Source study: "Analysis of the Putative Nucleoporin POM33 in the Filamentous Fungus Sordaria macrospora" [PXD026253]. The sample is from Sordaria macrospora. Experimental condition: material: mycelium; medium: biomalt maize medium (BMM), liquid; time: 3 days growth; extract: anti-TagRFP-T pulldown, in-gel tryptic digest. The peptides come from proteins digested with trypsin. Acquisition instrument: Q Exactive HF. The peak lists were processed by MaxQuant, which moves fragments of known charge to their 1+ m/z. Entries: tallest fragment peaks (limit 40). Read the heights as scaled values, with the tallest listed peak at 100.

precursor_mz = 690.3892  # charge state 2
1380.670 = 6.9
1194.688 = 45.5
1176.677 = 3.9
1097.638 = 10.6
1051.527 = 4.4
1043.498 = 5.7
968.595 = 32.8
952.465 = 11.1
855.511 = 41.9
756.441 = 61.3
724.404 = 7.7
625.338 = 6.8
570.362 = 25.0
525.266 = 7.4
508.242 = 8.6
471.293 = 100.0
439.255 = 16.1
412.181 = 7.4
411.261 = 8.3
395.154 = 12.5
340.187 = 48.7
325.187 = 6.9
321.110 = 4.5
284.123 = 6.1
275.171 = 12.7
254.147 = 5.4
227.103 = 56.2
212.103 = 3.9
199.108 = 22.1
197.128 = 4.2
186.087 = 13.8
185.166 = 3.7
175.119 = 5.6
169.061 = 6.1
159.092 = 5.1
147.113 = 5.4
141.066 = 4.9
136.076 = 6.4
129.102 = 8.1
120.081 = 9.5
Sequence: ANPELVWVPVGAK
Est. probability: 99%
Alternatives: none close
Formula: C65H102N16O17; Theoretical neutral mass: 1378.7609 Da; Explained intensity: 88%; Bond coverage: 9 of 12; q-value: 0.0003; Taxon: Sordaria macrospora; Precursor neutral mass: 1378.764 Da; Order taken from the database: A1-N2, P9-V10, G11-A12
Peak identities: y5 (471.293), y7 (756.441), internal-PE (227.103), internal-PEL (340.187), y11 (1194.688), y8 (855.511), y9 (968.595), y6 (570.362), internal-PE-28 (199.108), internal-PELV (439.255), b2 (186.087), y3 (275.171), b4-17 (395.154), y10 (1097.638), b5-17 (508.242), y1-18 (129.102), internal-PELVWV (724.404), b5 (525.266), b4 (412.181), internal-PVGA (325.187), internal-PELVW (625.338), b2-17 (169.061), y1 (147.113), W immonium (159.092), internal-VP (197.128), internal-NP (212.103), y11-18 (1176.677)